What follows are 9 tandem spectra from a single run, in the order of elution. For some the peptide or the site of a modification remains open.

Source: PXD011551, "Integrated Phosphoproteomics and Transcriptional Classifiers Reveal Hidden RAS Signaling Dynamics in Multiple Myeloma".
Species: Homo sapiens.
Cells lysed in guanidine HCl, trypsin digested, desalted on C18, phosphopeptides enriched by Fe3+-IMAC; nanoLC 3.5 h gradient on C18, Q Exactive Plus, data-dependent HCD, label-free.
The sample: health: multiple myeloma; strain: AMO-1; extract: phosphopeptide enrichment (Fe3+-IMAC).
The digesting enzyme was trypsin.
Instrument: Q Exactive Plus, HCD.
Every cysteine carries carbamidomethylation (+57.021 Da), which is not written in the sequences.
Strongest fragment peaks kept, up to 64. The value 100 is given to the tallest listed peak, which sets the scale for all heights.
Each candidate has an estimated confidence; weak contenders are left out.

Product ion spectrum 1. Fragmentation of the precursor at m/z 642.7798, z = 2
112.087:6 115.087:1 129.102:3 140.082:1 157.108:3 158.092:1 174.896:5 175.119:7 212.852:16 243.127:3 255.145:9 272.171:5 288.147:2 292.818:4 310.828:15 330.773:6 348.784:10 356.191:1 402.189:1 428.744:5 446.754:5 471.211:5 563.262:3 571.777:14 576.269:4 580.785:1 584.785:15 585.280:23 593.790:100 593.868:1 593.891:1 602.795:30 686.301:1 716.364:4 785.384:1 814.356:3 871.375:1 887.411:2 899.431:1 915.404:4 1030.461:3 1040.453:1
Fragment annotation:
112.087,imm R-NH3
157.108,y1-H2O
158.092,y1-NH3
175.119,y1
255.145,y2-NH3
272.171,y2
288.147,b2
356.191,y3-NH3
402.189,b3
471.211,b4-H3PO4
593.790,precursor-H3PO4++
686.301,b7-H3PO4
716.364,y7
785.384,y8-H3PO4
814.356,b8-H3PO4
899.431,y9-H3PO4
915.404,b9-H3PO4
1030.461,y10-H3PO4
Best match: RMNS[Phospho]TGGQTPR (0.98)
Mass error: +0.7 ppm | Explained intensity: 48% | Species: Homo sapiens

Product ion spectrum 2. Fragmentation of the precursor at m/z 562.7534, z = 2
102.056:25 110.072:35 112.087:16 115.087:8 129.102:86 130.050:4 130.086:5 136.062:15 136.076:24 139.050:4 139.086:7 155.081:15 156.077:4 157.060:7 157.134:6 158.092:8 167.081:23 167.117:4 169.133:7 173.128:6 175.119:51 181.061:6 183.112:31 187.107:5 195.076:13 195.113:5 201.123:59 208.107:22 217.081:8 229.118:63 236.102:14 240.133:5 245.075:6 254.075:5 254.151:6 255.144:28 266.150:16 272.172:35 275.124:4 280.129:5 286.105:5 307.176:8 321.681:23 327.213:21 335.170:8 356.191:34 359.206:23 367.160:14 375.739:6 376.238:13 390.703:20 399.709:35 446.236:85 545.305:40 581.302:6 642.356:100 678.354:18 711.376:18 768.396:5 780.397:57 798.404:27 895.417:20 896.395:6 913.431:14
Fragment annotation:
112.087,imm R-NH3
158.092,y1-NH3
175.119,y1
187.107,internal-VS
201.123,a2
229.118,b2
255.144,y2-NH3
272.172,y2
321.681,y6++
356.191,y7-H3PO4++
359.206,y3
399.709,y8-H3PO4++
446.236,y4
545.305,y5
642.356,y6
711.376,y7-H3PO4
798.404,y8-H3PO4
896.395,y8
913.431,y9-H3PO4
Best match: LDSS[Phospho]PVSSPR (0.99)
Mass error: +1.0 ppm | Explained intensity: 51% | Species: Homo sapiens

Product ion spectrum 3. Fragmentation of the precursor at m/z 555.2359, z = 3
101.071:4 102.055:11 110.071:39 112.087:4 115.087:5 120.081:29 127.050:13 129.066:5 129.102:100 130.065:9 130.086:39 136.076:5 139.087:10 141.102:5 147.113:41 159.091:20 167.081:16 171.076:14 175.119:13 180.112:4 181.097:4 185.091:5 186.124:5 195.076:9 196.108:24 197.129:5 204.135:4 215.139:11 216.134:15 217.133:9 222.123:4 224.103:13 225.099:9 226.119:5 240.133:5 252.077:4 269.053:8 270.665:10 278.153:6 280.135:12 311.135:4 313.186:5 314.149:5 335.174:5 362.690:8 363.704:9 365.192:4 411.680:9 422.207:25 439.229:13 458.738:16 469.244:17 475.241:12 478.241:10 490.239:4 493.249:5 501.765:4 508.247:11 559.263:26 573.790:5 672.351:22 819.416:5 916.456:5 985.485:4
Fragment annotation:
110.071,imm H
120.081,imm F
129.102,y1-H2O
130.086,y1-NH3
147.113,y1
171.076,b2-H3PO4
269.053,b2
278.153,y2
280.135,y5++
313.186,internal-PSK
335.174,y3
422.207,y4
458.738,y8++
493.249,y9-H3PO4++
559.263,y5
672.351,y6
819.416,y7
985.485,y9-H3PO4
Best match: TS[Phospho]PSKS[Phospho]PFLHSGMK (0.95)
Mass error: -1.2 ppm | Explained intensity: 51% | Species: Homo sapiens

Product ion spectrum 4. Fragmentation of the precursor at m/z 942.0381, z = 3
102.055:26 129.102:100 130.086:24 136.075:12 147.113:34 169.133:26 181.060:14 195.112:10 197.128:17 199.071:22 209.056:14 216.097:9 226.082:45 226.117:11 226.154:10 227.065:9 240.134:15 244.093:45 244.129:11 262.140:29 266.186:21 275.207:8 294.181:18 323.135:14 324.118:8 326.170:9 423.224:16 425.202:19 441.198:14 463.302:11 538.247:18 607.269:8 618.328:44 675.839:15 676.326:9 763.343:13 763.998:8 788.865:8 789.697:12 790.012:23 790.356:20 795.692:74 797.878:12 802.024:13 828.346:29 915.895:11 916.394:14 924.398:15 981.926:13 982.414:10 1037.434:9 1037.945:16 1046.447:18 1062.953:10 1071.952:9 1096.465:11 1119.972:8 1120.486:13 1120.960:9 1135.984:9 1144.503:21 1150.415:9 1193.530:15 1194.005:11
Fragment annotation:
102.055,a1
129.102,y1-H2O
130.086,y1-NH3
136.075,imm Y
147.113,y1
216.097,a2
226.082,b2-H2O
227.065,b2-NH3
244.093,b2
244.129,y2-H2O
262.140,y2
294.181,internal-PPV
323.135,b3-H2O
324.118,b3-NH3
326.170,internal-PVE
423.224,internal-PPVE
425.202,y3
441.198,internal-PVED
538.247,internal-PPVED
618.328,y10++
675.839,y11++
788.865,y13-H2O++
797.878,y13++
Best match: ENPPVEDS[Phospho]S[Phospho]DEDDKRNQGNLYDK (0.90)
Mass error: +0.5 ppm | Explained intensity: 47% | Species: Homo sapiens

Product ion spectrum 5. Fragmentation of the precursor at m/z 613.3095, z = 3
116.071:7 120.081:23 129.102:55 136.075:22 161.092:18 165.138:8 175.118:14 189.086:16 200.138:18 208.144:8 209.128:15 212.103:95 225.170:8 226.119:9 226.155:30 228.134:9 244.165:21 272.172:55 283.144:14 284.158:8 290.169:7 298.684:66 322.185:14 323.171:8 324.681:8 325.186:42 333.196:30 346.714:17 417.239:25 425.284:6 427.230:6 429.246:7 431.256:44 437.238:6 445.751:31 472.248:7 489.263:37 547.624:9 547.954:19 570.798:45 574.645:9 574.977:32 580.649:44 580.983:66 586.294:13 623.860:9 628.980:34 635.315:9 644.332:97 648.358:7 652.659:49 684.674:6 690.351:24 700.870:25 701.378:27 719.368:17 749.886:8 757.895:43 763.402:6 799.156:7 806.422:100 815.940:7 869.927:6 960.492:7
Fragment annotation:
120.081,imm F
136.075,imm Y
175.118,y1
200.138,internal-NI-CO
208.144,b2-H2O
209.128,b2-NH3
212.103,internal-PN
226.119,internal-GPA
226.155,b2
228.134,internal-NI
272.172,y2
290.169,y5-NH3++
298.684,y5++
322.185,b3-H2O
323.171,b3-NH3
325.186,internal-PNI
333.196,y6-H3PO4++
417.239,y8-H3PO4++
445.751,y9-H3PO4++
489.263,y10-H3PO4++
570.798,y11-H3PO4++
580.649,precursor-H3PO4+++
580.983,precursor-H3PO4+++ isotope
635.315,internal-PNIFY
644.332,y12-H3PO4++
700.870,y13-H3PO4++
701.378,y13-H3PO4++ isotope
757.895,y14-H3PO4++
763.402,b6
806.422,y15-H3PO4++
Best match: KPNIFYSGPAS[Phospho]PARPR (0.99)
Mass error: +1.7 ppm | Explained intensity: 66% | Species: Homo sapiens

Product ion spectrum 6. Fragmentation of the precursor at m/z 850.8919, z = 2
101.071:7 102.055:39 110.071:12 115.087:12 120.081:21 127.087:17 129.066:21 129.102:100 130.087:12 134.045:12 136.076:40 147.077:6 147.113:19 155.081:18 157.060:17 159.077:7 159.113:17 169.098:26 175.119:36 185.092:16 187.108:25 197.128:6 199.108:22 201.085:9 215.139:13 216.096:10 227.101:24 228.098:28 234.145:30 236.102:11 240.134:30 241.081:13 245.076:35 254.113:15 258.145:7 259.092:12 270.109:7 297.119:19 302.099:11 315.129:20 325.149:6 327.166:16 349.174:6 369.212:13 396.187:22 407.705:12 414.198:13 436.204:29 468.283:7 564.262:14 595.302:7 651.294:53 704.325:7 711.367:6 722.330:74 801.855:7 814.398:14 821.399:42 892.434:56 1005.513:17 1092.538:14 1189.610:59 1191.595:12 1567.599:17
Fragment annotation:
101.071,imm Q
129.102,y1-H2O
130.087,y1-NH3
147.113,y1
159.077,internal-SA
159.113,a2
169.098,b2-H2O
185.092,internal-PS
187.108,b2
216.096,internal-SQ
234.145,y2
240.134,b3-H2O
258.145,b3
327.166,b4-H2O
349.174,y3
369.212,internal-PSLA
414.198,b5-H3PO4
436.204,y4
468.283,internal-PSLAV
564.262,y5
595.302,y12++
651.294,y6
704.325,y7-H2O
711.367,b8-H3PO4
722.330,y7
821.399,y8
892.434,y9
1005.513,y10
1189.610,y12
Best match: VSASS[Phospho]PSLAVASQSDSK (0.60) or VSAS[Phospho]SPSLAVASQSDSK (0.40)
Species: Homo sapiens

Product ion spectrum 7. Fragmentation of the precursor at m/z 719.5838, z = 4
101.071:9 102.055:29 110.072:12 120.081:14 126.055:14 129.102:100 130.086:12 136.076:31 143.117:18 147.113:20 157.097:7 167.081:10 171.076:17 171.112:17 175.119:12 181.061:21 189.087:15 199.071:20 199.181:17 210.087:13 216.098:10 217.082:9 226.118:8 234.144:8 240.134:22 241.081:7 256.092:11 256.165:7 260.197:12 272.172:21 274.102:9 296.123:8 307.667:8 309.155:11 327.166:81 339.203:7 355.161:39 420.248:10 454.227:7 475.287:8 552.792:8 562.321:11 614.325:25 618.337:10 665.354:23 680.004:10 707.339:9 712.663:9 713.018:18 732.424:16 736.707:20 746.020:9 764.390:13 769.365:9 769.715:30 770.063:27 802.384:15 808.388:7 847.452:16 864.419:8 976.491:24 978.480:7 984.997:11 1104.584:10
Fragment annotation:
101.071,imm Q
102.055,a1
129.102,y1-H2O
130.086,y1-NH3
147.113,y1
189.087,a2
199.071,b2-H2O
217.082,b2
256.092,b3-H2O
256.165,internal-GVV
260.197,y2
274.102,b3
355.161,b4-H2O
454.227,b5-H2O
475.287,y4
562.321,y5
665.354,y12++
732.424,y7
764.390,y14-H3PO4++
847.452,y8
976.491,y9
984.997,y18-H3PO4++
1104.584,y10
Best match: ESGVVAVS[Phospho]PEKSES[Phospho]PQKEDGLSSQLK (0.85) or ESGVVAVS[Phospho]PEKS[Phospho]ESPQKEDGLSSQLK (0.10)
Mass error: +4.3 ppm | Explained intensity: 41% | Species: Homo sapiens

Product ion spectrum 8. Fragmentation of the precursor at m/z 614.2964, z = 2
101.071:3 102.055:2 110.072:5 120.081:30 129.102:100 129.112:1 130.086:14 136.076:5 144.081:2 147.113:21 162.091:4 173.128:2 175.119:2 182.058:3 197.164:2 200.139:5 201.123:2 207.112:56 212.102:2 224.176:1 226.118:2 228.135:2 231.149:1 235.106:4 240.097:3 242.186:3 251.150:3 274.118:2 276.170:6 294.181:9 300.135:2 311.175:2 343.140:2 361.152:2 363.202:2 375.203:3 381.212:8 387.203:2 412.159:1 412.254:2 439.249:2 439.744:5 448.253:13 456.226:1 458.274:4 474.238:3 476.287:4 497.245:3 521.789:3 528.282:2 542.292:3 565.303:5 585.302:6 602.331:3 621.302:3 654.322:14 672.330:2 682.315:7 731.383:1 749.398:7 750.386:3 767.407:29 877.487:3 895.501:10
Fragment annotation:
120.081,imm F
129.102,y1-H2O
130.086,y1-NH3
147.113,y1
207.112,a2
235.106,b2
242.186,internal-KL
276.170,y2-H2O
294.181,y2
363.202,b3
375.203,b7-H3PO4++
381.212,y3
448.253,y8-H3PO4++
458.274,b4-H2O
476.287,b4
497.245,y8++
521.789,y9-H3PO4++
528.282,y4
565.303,precursor-H3PO4++
585.302,y5
602.331,b6-H3PO4
654.322,y6-H3PO4
749.398,b7-H3PO4
767.407,y7-H3PO4
895.501,y8-H3PO4
Best match: SFKLS[Phospho]GFSFK (0.99)
Mass error: +3.7 ppm | Explained intensity: 78% | Species: Homo sapiens

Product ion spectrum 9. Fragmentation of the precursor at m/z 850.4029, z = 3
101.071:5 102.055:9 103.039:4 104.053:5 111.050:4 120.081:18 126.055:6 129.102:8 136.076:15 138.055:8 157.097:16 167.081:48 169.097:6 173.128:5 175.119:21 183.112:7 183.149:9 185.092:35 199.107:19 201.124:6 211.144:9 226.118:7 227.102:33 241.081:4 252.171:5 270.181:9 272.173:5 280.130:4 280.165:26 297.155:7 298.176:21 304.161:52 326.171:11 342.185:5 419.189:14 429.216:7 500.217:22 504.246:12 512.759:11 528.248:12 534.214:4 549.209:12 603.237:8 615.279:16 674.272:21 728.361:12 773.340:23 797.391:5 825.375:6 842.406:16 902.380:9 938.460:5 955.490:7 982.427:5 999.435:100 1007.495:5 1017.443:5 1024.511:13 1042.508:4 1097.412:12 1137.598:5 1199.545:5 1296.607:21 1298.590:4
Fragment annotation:
102.055,imm E
104.053,imm M
157.097,a2
167.081,b2-H2O
173.128,internal-LS-CO
175.119,y1
183.112,internal-LS-H2O
183.149,internal-PI-CO
185.092,b2
199.107,internal-PE-CO
201.124,internal-LS
211.144,internal-PI
227.102,internal-PE
270.181,a3
280.165,b3-H2O
298.176,b3
304.161,y2
326.171,internal-PEV
342.185,internal-PIM
419.189,y3
429.216,b4
500.217,y9-H3PO4++
528.248,internal-PIMAD
534.214,y4
549.209,y9++
603.237,y5-H3PO4
615.279,b6
674.272,y6-H3PO4
728.361,b7
773.340,y7-H3PO4
825.375,b8-NH3
842.406,b8
902.380,y8-H3PO4
938.460,b9-NH3
955.490,b9
999.435,y9-H3PO4
1024.511,b10-H2O
1097.412,y9
1137.598,b11-H2O
1199.545,y11-H3PO4
1296.607,y12-H3PO4
Best match: SPIMADLNLSLPSIPEVAS[Phospho]DDER (0.99)
Mass error: +3.9 ppm | Explained intensity: 81% | Species: Homo sapiens